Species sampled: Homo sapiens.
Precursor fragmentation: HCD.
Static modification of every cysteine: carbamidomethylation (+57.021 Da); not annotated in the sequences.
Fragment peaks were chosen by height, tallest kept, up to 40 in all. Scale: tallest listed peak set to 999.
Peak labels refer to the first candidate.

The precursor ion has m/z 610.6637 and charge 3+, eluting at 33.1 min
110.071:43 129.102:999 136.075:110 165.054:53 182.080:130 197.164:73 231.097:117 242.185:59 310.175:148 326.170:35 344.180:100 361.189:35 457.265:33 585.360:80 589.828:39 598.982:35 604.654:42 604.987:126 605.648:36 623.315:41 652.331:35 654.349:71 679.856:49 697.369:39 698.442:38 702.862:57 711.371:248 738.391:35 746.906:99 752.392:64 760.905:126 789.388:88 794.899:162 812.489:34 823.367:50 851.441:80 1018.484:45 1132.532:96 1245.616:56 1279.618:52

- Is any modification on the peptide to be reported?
  No.

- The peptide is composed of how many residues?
  Number of residues: 15.

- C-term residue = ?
  The residue is tyrosine (Y).

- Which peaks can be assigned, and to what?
  182.08 (y1 +Y); 310.18 (y2 +K); 652.33 (y5 +ENV); 789.39 (y6 +H); 1018.48 (y8 +TQ); 1132.53 (y9 +N); 1245.62 (y10 +I); 623.32 (y10++); 679.86 (y11++ +I); 794.90 (y13++ +TE); 851.44 (y14++ +L); 242.19 (b2 +KL); 585.36 (b5 +TEI); 698.44 (b6 +I); 812.49 (b7 +N); 457.27 (b8++ +T); 589.83 (b10++ +QH); 654.35 (b11++ +E); 711.37 (b12++ +N); 760.91 (b13++ +V); 702.86 (b12-NH3++); 752.39 (b13-NH3++); 604.65 (p-H2O+++); 604.99 (p-NH3+++); 231.10 (internal-TE); 326.17 (internal-LTE-H2O); 344.18 (internal-LTE); 110.07 (imm(H)); 136.08 (imm(Y))

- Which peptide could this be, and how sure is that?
  KLTEIINTQHENVKY (99%)

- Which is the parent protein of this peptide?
  Glycerol-3-phosphate dehydrogenase [NAD(+)], cytoplasmic (GPD1, P21695), residues 49 to 63.